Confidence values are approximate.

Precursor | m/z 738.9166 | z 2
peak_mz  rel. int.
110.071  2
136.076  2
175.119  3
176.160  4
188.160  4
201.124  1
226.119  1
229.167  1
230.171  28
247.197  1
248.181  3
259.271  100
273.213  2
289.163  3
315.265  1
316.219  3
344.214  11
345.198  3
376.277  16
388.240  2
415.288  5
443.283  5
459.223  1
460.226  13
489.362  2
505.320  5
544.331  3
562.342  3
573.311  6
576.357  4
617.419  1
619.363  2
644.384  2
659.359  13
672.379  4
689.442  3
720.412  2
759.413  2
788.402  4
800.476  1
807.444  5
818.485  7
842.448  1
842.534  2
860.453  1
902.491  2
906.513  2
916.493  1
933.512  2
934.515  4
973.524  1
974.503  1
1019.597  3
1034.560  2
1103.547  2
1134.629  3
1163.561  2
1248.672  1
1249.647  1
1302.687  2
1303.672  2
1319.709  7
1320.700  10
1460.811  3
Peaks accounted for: tag ion 230.171, a1 316.219, b1 344.214, y1 376.277, a2 415.288, b2 443.283, y2 505.320, b3 544.331, y3 576.357, b4 659.359, y4 689.442, b5 788.402, y5-H2O 800.476, y5 818.485, y6-NH3 916.493, y6 933.512, y7 1034.560
Proposed sequence: [TMT6plex]-NVTN[Deamidated]ELAEK[TMT6plex], probability 99%
Modified residues: a TMT 6/10/11-plex tag on the N-terminus, deamidation on N4 and a TMT 6/10/11-plex tag on K9
Molecular formula: C58[13C]8H111N13[15N]2O22
Mass error: -3.4 ppm
Source protein: Uncharacterized protein YjoA (yjoA, O34334)
Taxon: Bacillus subtilis
Precursor neutral mass: 1475.819 Da

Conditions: Biological source: Bacillus subtilis PY79. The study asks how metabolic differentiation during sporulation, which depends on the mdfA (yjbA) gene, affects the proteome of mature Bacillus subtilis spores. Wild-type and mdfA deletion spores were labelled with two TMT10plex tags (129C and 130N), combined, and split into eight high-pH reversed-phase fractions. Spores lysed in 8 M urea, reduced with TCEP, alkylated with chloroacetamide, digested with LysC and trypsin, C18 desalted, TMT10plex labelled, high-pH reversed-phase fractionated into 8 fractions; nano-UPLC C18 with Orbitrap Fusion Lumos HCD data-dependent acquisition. Sample details: strain: PY79; material: mature spores; extract: high pH reversed-phase peptide fraction; fraction: 1. The proteins had been digested by trypsin.